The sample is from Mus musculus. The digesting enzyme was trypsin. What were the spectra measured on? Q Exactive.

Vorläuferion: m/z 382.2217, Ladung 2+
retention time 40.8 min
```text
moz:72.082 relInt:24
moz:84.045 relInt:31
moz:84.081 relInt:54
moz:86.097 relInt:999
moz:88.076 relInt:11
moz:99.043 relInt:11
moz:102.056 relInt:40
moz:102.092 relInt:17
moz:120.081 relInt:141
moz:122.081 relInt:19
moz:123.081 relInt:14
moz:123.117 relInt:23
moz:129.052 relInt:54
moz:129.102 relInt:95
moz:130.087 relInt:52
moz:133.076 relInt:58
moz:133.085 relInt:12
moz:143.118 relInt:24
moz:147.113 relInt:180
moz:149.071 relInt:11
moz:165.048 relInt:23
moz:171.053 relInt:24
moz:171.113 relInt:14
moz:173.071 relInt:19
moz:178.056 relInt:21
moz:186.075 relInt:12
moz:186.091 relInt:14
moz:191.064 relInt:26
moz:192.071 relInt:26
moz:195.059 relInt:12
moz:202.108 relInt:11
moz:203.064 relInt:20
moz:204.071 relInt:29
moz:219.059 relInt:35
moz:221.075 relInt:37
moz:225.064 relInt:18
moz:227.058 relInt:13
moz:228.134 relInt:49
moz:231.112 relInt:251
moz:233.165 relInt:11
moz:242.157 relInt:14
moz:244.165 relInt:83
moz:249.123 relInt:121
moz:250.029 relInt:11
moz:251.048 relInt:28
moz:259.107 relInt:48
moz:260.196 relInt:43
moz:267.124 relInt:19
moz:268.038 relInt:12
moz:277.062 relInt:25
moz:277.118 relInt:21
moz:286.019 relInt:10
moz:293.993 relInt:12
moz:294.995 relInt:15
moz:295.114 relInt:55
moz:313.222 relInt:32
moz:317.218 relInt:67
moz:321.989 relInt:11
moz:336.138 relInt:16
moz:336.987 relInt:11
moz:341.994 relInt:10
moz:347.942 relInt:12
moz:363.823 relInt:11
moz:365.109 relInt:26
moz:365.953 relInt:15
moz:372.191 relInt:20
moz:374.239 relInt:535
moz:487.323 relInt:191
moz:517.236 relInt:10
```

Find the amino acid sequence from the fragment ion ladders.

The precursor ion at m/z 382.2217 carries charge 2+, so its neutral mass is 762.429 Da.

Here is the y series, read from the C-terminus and starting from water plus a proton (19.018):
y1 147.113: +128.095 = K
y2 260.196: +113.083 = L/I
y3 317.218: +57.022 = G
y4 374.239: +57.021 = G
y5 487.323: +113.084 = L/I
The gap from the last y ion to the whole peptide (MH+) is 276.11, which corresponds to a gap, perhaps E + F

What the steps support is <276.11>LGGLK; they leave the rest open. L is written for L/I.

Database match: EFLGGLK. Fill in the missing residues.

EF accounts for the 276.11 gap (calc. 276.111).
Its calculated mass is 762.428 Da, and the precursor gives 762.429.

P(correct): 98%
Peaks accounted for: 147.113 = y1, 260.196 = y2, 317.218 = y3, 374.239 = y4, 487.323 = y5, 244.165 = y5²⁺, 277.118 = b2, 129.102 = y1-H2O, 130.087 = y1-NH3, 259.107 = b2-H2O, 372.191 = b3-H2O, 102.056 = a1, 249.123 = a2, 143.118 = int. LG-CO, 171.113 = int. LG, 228.134 = int. LGG, 84.045 = immonium E-H2O, 84.081 = immonium K-NH3, 86.097 = immonium L/I, 120.081 = immonium F